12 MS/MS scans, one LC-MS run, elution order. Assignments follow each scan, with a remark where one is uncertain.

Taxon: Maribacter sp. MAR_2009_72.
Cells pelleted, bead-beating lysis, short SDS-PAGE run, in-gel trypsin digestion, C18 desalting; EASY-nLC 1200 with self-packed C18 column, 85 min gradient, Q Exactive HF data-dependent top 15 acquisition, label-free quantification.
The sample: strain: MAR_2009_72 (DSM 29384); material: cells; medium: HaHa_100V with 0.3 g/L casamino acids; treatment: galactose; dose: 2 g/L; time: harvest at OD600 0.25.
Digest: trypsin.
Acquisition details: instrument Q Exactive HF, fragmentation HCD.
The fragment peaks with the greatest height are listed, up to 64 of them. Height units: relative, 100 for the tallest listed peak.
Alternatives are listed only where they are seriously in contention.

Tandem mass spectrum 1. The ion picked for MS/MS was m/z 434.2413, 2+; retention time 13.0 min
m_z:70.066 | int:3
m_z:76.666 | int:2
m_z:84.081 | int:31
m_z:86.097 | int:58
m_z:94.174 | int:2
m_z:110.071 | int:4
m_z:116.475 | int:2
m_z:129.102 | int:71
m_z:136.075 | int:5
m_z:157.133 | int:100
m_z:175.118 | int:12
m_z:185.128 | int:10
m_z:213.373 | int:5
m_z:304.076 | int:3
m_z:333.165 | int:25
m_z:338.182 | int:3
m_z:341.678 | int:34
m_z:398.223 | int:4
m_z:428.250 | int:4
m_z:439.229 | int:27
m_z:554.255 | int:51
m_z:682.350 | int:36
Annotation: a2 at 157.13, L/I immonium at 86.10, y4 at 554.26, y5 at 682.35, y5 2+ at 341.68, K-NH3 immonium at 84.08, y3 at 439.23, y5-NH3 2+ at 333.17, y1 at 175.12, b2 at 185.13, Y immonium at 136.08, y6 2+ at 398.22, b4 at 428.25, y2 at 338.18
Best candidate: AIKDTYR selected as M+1 (confident)

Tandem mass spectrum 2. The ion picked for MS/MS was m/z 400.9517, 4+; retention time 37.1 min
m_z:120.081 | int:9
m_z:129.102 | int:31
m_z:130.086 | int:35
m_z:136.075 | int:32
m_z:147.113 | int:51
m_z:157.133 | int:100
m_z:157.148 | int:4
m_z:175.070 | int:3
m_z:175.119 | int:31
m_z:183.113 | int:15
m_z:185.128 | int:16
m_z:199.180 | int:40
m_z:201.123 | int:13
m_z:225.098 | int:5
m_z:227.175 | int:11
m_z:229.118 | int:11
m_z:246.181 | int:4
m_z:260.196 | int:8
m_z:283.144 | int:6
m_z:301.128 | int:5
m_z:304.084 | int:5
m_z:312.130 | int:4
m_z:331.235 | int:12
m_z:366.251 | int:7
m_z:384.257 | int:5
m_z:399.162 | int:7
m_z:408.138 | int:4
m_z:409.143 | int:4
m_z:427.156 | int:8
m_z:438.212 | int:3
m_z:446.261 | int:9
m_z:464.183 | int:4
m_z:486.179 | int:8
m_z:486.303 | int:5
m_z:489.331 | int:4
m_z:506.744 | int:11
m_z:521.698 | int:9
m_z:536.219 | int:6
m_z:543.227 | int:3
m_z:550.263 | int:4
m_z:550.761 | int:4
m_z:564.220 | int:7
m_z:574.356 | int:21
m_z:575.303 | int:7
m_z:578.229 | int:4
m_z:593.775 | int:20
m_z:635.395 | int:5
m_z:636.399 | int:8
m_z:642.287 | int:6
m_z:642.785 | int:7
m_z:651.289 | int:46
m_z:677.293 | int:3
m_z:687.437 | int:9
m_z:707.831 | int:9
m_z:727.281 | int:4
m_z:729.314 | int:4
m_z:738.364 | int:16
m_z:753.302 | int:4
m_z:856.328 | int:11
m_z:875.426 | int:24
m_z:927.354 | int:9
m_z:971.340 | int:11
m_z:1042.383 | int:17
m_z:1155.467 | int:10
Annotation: a2 at 157.13, y1 at 147.11, y11 2+ at 651.29, int LL-CO at 199.18, y1-NH3 at 130.09, Y immonium at 136.08, y1-H2O at 129.10, y7 at 875.43, y10 2+ at 593.78, b2 at 185.13, y6 at 738.36, int LD-CO at 201.12, y3 at 331.24, y8 2+ at 506.74, int LL at 227.18, int LD at 229.12, y12 2+ at 707.83, y4 at 446.26, int DSSH at 427.16, y2 at 260.20, y11-H2O 2+ isotope at 642.79, y5 at 575.30, y11-H2O 2+ at 642.29, int SH at 225.10, int HY at 301.13, y9 2+ isotope at 550.76, y9 2+ at 550.26, int YED at 408.14, int SSH at 312.13, y7 2+ at 438.21, int SS at 175.07
Best candidate: ALLDSSHHYEDAIK selected as M+2 (confident)

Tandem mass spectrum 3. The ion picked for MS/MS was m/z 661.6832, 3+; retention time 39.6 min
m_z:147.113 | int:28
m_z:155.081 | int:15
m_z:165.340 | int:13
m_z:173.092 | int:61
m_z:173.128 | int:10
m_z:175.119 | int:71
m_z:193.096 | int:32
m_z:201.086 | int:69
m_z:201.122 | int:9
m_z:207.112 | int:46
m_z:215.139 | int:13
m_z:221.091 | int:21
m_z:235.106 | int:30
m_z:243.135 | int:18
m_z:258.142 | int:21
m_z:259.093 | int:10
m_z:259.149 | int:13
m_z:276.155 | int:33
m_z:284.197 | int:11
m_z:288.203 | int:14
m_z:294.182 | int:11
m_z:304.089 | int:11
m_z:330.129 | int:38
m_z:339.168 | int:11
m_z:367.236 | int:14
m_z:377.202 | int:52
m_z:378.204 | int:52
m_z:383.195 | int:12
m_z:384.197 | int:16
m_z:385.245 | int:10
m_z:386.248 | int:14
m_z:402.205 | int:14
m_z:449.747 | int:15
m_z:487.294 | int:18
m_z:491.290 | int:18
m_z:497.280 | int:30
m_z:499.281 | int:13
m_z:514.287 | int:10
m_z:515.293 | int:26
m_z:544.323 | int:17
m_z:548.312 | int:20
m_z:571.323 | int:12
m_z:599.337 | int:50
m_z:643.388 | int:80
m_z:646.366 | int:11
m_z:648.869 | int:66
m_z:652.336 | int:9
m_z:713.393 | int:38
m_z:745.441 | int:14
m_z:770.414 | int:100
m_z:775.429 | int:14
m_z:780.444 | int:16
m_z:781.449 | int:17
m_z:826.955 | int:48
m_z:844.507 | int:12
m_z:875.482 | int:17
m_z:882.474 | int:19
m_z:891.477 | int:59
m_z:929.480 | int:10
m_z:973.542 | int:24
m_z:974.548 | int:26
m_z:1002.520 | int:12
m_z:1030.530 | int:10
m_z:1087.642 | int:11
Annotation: y14 2+ at 770.41, y1 at 175.12, b2 at 201.09, y12 2+ at 648.87, a2 at 173.09, y16 2+ at 891.48, y11 2+ at 599.34, y15 2+ at 826.96, y13 2+ at 713.39, b3 at 330.13, y16-H2O 2+ at 882.47, int EL at 243.14, y8 2+ at 449.75, int EL-CO at 215.14, y9 2+ at 499.28, y5 at 571.32, int VT-CO at 173.13, int EE at 259.09, int VT at 201.12
Best candidate: AEELNEVTVVGNRPAVER selected as M+1 (confident)

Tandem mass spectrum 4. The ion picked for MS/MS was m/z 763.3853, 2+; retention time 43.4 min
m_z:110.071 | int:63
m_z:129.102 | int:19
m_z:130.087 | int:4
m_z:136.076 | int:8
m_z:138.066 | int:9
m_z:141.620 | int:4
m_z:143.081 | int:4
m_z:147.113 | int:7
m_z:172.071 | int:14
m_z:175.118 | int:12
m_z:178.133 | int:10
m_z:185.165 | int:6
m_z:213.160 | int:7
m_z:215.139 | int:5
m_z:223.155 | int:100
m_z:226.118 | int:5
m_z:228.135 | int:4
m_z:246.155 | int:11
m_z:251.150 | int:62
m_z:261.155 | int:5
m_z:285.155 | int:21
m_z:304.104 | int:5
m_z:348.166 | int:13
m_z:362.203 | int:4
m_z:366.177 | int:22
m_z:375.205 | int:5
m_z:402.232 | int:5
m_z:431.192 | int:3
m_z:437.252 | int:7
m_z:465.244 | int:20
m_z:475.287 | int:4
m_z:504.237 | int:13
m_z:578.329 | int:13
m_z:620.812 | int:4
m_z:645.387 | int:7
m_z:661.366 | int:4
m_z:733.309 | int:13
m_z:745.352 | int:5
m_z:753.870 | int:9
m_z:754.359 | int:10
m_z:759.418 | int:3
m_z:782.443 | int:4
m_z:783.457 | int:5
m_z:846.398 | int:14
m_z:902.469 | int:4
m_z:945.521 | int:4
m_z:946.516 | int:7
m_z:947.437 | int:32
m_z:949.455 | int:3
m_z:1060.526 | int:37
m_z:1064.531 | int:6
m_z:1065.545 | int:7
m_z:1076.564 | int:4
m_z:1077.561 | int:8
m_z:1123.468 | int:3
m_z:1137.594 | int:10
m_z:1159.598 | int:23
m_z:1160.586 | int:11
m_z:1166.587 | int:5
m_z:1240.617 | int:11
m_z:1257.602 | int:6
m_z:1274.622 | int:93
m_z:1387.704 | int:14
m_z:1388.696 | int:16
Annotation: a2 at 223.16, y11 at 1274.62, H immonium at 110.07, b2 at 251.15, y9 at 1060.53, y8 at 947.44, y10 at 1159.60, b3 at 366.18, b4 at 465.24, y12 isotope at 1388.70, y12 at 1387.70, y7 at 846.40, y4 at 504.24, y6 at 733.31, b3-H2O at 348.17, b5 at 578.33, y1 at 175.12, y2 at 246.16, a4 at 437.25, int VL at 213.16, int VL-CO at 185.17, y11-NH3 at 1257.60, int LT at 215.14, int IN at 228.14, b6-H2O at 661.37
Best candidate: HIDVLTINDEEAR selected as M+1 (probable); else HIDVITINDEEAR selected as M+1 (unlikely)
Leucine and isoleucine cannot be told apart here.

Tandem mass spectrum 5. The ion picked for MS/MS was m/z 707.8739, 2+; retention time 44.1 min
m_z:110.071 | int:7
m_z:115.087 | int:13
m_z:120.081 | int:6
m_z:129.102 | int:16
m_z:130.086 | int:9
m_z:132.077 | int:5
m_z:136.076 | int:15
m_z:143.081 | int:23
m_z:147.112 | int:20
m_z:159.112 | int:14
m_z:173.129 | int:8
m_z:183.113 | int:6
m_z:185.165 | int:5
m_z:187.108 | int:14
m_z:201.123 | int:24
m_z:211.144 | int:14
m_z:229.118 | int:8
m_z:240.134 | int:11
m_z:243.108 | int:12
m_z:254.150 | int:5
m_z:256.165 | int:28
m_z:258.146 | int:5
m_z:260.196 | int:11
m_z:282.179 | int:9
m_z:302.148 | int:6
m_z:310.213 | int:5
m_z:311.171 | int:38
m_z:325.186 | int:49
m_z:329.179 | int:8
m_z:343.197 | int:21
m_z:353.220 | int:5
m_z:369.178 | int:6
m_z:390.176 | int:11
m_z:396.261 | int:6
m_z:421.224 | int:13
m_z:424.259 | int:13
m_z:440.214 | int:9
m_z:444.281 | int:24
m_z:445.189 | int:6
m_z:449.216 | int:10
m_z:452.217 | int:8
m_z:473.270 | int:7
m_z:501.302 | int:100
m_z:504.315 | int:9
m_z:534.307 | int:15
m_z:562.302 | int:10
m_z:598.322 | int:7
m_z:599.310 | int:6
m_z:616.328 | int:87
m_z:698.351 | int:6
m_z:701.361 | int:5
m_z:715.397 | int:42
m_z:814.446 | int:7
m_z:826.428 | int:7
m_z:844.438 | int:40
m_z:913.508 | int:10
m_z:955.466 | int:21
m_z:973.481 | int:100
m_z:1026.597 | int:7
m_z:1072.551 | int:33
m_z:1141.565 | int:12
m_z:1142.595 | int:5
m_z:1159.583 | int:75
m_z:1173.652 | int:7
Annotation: y9 at 973.48, y5 at 501.30, y6 at 616.33, y11 at 1159.58, b4-H2O at 325.19, y7 at 715.40, y8 at 844.44, y10 at 1072.55, b3 at 256.17, int IS at 201.12, y4 at 444.28, b2 at 143.08, b4 at 343.20, y9-H2O at 955.47, y1 at 147.11, y1-H2O at 129.10, int SV-CO at 159.11, int SV at 187.11, a2 at 115.09, b5-H2O at 424.26, y11-H2O at 1141.57, y2 at 260.20, y1-NH3 at 130.09, int VE at 229.12, int IS-CO at 173.13, y8-H2O at 826.43, y6-H2O at 598.32, int SVEE at 445.19, int IS-H2O at 183.11, int VN[+0.9840]GP at 369.18
Best candidate: AAISVEEVN[+0.9840]GPSIK (likely); else AALSVEEVN[+0.9840]GPSIK (unlikely)
Leucine and isoleucine cannot be told apart here.

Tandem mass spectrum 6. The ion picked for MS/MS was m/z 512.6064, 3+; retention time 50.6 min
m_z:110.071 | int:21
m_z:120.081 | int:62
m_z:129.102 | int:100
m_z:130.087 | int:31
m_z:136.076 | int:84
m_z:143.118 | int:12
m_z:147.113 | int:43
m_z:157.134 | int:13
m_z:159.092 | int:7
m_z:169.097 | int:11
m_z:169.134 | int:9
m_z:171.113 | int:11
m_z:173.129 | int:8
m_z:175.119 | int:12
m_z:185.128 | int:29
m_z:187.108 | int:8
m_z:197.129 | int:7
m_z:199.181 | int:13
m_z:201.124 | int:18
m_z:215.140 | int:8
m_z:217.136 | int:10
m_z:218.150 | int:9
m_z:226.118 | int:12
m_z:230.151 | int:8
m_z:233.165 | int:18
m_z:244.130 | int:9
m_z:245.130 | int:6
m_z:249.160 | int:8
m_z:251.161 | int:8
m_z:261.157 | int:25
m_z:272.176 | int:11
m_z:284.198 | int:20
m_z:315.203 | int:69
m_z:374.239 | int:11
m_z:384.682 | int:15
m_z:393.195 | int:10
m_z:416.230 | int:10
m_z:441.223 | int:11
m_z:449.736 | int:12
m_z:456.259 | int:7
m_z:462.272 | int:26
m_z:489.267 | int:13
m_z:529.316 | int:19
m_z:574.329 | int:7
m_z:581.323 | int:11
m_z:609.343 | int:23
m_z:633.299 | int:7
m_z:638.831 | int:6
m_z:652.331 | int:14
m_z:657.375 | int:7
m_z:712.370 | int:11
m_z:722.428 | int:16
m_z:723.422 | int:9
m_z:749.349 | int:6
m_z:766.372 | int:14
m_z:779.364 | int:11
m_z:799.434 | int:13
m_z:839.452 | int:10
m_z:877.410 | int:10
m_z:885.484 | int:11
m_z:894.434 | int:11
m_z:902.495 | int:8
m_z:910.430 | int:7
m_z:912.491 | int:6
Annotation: y1-H2O at 129.10, Y immonium at 136.08, y3 at 315.20, F immonium at 120.08, y1 at 147.11, y1-NH3 at 130.09, y4 at 462.27, y5 at 609.34, y2-NH3 at 201.12, y6 at 722.43, b2-H2O at 226.12, y7 at 885.48, b2 at 244.13, y2 at 218.15
Best candidate: KDDKYYLFFPAK selected as M+1 (confident)

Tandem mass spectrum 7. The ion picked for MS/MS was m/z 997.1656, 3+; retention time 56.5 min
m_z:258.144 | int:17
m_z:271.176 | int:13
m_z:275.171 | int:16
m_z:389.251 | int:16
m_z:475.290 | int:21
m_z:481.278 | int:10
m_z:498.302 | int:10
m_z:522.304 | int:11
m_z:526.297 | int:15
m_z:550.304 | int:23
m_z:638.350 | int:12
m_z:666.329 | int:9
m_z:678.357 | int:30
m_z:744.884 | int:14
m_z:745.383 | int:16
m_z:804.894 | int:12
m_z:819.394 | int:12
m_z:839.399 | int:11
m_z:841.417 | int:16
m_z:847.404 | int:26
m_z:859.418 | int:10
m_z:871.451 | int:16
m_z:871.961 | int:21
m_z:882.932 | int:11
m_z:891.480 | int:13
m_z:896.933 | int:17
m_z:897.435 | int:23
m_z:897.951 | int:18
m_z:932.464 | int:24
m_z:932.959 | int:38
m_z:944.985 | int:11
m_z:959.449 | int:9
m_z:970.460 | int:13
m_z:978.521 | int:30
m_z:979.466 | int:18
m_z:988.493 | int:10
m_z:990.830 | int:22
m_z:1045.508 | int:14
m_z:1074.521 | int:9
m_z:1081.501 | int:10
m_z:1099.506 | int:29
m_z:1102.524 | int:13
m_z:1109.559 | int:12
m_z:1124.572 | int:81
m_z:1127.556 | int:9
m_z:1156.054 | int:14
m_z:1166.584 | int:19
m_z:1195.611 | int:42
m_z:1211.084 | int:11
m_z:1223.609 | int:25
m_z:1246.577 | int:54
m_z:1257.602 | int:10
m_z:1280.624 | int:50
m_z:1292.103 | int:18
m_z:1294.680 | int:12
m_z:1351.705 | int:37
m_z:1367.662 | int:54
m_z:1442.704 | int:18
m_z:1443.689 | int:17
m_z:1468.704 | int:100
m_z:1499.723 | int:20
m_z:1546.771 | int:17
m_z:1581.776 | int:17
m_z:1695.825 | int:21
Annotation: y9 at 1124.57, b10 at 1246.58, y10 at 1195.61, b17 2+ isotope at 932.96, y12 at 1351.71, b6 at 678.36, b9 at 1099.51, b15 2+ at 847.40, b17 2+ at 932.46, b5 at 550.30, b16 2+ isotope at 897.44, parent-NH3 3+ at 990.83, y4 at 475.29, y16 2+ isotope at 871.96, b13 at 1499.72, b12 at 1442.70, b23-NH3 2+ at 1292.10, y2-NH3 at 258.14, b16 2+ at 896.93, y13 2+ isotope at 745.38, y2 at 275.17, y16 2+ at 871.45, b7 at 841.42, y13 2+ at 744.88, b8 at 970.46, y11 at 1294.68, y5 at 638.35, y17 2+ at 944.99, y21-NH3 2+ at 1211.08, a5 at 522.30, b9-H2O at 1081.50
Best candidate: LGIEHQYEEFPVGHGVAPQNFYSLQK selected as M+2 (confident)

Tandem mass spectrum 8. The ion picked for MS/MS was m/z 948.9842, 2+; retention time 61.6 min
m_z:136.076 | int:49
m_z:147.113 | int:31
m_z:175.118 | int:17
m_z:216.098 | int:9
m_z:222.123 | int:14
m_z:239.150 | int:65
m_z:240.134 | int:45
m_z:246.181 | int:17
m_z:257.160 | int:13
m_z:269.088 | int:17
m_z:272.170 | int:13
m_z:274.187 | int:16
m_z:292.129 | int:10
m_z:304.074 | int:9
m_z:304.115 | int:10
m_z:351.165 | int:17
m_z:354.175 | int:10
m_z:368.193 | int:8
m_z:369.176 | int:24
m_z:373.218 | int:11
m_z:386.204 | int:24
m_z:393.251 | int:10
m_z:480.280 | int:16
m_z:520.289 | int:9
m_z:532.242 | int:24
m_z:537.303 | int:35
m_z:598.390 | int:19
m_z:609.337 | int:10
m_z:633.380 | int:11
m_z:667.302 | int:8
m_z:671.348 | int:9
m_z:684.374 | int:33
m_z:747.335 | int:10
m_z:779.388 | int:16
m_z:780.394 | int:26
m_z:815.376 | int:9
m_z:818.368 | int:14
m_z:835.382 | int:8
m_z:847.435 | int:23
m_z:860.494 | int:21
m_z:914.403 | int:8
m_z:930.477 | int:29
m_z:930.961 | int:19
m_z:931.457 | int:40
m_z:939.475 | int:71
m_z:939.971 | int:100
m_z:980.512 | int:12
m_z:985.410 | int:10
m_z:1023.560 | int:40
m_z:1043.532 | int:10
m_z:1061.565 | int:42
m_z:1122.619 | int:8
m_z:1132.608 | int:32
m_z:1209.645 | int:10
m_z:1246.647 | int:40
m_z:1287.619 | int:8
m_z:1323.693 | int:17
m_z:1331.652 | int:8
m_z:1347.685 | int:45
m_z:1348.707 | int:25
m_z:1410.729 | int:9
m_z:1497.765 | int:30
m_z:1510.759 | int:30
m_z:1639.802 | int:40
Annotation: parent-NH3 2+ at 939.97, parent-H2O 2+ at 939.48, b2-H2O at 239.15, Y immonium at 136.08, b2-NH3 at 240.13, y12 at 1347.69, y9 at 1061.57, b8-NH3 at 931.46, y14 at 1639.80, y11 at 1246.65, y5 at 537.30, y6 at 684.37, y10 at 1132.61, y1 at 147.11, y13 at 1510.76, b8-H2O at 930.48, b3 at 386.20, b4-NH3 at 532.24, b3-NH3 at 369.18, y7 at 847.44, y2 at 246.18, y4 at 480.28, b7-NH3 at 818.37, b2 at 257.16, y3 at 393.25, int FGS at 292.13, b6-NH3 at 747.34, int TN at 216.10, b3-H2O at 368.19
Best candidate: QKEYTNAITYFGSFVK selected as M+1 (confident)

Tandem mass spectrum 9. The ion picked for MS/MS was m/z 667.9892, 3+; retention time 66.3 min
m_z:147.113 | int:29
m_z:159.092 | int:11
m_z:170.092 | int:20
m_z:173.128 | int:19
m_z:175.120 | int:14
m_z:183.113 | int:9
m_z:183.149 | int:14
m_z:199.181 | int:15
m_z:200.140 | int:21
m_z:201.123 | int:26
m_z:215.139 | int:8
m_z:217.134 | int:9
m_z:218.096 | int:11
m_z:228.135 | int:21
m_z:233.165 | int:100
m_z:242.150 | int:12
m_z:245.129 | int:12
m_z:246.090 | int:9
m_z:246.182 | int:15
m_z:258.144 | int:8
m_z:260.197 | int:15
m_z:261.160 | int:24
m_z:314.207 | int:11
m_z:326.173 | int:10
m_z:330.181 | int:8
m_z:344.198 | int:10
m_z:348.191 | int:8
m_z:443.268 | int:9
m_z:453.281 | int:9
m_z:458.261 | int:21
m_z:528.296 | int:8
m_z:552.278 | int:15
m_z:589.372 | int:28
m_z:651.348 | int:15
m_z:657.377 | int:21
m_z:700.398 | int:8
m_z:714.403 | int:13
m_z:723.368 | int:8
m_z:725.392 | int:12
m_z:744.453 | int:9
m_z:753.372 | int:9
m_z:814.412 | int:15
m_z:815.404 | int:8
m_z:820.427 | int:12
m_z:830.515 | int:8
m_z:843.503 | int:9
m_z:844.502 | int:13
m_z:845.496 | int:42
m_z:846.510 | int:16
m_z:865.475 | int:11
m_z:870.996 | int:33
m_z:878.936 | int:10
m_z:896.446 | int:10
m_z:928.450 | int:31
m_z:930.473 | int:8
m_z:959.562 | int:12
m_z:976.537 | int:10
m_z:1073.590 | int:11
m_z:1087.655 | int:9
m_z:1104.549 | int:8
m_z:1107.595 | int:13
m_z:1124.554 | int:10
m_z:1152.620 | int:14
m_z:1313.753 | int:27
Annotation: y1 at 147.11, y13 2+ at 814.41, W immonium at 159.09, a2 at 218.10, b2 at 246.09, y6 at 723.37, y9 at 1104.55, y2-NH3 at 258.14
Best candidate: NMGAWSHLLMHFSDVQK selected as M+1 (likely)

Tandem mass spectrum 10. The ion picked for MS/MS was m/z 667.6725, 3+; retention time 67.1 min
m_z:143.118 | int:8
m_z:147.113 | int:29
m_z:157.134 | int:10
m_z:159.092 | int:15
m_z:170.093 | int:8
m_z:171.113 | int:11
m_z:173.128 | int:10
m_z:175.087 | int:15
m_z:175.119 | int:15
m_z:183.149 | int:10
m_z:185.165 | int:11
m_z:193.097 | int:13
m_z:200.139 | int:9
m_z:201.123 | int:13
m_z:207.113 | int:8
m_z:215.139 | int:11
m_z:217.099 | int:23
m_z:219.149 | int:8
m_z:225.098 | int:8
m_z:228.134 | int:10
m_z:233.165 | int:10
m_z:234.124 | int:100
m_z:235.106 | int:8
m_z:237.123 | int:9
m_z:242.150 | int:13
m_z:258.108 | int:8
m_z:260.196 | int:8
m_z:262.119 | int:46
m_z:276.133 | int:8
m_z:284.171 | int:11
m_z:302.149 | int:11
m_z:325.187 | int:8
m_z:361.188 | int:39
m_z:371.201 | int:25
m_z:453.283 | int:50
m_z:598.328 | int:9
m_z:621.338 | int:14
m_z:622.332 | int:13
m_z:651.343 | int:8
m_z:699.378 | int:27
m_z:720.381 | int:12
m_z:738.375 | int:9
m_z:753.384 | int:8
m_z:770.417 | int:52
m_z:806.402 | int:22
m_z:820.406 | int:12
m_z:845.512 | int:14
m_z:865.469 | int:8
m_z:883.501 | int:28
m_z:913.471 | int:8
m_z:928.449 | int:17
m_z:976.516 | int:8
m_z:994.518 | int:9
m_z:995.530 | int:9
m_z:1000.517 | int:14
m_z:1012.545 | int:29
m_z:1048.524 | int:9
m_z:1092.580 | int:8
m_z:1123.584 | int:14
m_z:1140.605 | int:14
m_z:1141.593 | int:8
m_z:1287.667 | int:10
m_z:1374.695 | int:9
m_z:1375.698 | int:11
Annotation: a2 at 234.12, y7 at 770.42, b2 at 262.12, b3 at 361.19, y9 at 1012.55, y1 at 147.11, y8 at 883.50, y6 at 699.38, y3 at 371.20, int SF-H2O at 217.10, y10-NH3 at 1123.58, y10 at 1140.61, int IS at 201.12, y2 at 284.17, y12 isotope at 1375.70, int NI at 228.13, int IS-CO at 173.13, y11 at 1287.67, y13 2+ at 738.38, y12 at 1374.70, y9-H2O at 994.52, y9-NH3 at 995.53, int NI-CO at 200.14, y5 at 598.33, int SF at 235.11, int SF-CO at 207.11, int FQ at 276.13, int SH at 225.10, int QE at 258.11, y7-NH3 at 753.38
Best candidate: NFVYTSFQELATNISHK selected as M+2 (confident)

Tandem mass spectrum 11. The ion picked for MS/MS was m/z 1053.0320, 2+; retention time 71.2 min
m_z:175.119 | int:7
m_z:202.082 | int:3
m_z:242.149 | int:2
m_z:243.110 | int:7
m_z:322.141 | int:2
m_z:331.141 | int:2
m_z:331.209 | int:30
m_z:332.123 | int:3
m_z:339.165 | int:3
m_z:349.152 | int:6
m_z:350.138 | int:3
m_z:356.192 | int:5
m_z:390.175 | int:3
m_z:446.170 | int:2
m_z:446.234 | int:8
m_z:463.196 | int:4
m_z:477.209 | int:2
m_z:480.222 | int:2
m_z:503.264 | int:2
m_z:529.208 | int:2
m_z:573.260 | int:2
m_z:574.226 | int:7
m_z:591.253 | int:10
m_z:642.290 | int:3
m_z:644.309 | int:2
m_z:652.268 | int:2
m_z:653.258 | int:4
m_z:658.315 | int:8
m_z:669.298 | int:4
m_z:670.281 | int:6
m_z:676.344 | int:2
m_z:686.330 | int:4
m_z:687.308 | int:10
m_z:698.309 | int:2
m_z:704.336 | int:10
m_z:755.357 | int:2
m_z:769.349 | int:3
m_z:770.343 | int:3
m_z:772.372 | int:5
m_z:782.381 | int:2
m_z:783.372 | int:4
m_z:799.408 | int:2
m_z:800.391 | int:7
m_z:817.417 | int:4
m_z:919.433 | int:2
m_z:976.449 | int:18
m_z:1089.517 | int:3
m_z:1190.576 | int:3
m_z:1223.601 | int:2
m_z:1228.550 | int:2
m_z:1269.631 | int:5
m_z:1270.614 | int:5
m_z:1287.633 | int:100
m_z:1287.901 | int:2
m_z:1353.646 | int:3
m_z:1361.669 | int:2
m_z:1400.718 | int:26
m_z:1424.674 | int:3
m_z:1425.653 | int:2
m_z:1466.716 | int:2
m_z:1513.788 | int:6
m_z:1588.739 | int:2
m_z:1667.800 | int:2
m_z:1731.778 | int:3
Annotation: y12 at 1287.63, y3 at 331.21, y13 at 1400.72, y9 at 976.45, b6-NH3 at 687.31, b6 at 704.34, b5 at 591.25, y6 at 658.32, y4 at 446.23, b5-NH3 at 574.23, b7-NH3 at 800.39, y1 at 175.12, int NQ at 243.11, y14 at 1513.79, b3 at 349.15, y7 at 772.37, y12-H2O at 1269.63, int NQI at 356.19, y12-NH3 at 1270.61, b4 at 463.20, b7 at 817.42, b6-H2O at 686.33, y10 at 1089.52, int FNQ at 390.18, y11 at 1190.58, b3-NH3 at 332.12, b2 at 202.08, a6 at 676.34, int SFNQ at 477.21, b4-NH3 at 446.17, b7-H2O at 799.41, int QI at 242.15, y8 at 919.43, int FNQI at 503.26, y9-NH3 2+ at 480.22, b3-H2O at 331.14, y12 2+ at 644.31
Best candidate: NSFNQIIPTIGFNPDDGVR selected as M+1 (confident)

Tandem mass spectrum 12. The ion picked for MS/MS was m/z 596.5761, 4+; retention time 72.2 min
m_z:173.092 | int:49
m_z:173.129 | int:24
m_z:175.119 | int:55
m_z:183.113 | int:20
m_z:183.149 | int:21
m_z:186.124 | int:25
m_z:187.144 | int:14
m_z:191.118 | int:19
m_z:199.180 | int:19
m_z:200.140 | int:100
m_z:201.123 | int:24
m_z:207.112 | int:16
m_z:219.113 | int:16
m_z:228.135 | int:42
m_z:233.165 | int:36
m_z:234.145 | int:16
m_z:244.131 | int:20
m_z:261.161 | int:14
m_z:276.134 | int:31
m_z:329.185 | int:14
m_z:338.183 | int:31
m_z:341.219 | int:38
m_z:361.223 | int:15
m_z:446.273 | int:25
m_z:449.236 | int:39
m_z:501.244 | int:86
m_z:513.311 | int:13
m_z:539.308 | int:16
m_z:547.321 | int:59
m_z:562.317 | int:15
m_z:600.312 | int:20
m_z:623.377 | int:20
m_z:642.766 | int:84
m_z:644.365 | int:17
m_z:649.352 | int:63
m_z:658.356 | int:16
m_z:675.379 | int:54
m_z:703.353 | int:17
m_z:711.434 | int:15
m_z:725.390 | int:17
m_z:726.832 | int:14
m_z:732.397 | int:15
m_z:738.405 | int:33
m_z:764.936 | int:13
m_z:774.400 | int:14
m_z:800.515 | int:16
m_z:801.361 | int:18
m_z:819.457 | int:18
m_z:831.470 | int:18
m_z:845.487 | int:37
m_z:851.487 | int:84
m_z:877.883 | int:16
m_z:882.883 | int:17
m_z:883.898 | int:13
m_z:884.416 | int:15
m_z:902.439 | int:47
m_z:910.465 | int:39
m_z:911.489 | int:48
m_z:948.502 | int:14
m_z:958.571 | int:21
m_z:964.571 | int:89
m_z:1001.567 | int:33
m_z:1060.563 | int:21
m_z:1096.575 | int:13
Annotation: y6 at 649.35, b2 at 173.09, y16 2+ at 911.49, y4 at 449.24, b3 at 244.13, y8 at 819.46, y2 at 234.15, b7 at 658.36, y5 at 562.32, y9 at 948.50
Best candidate: TAAFGIPILHHLYEGISLSQSK selected as M+1 (probable)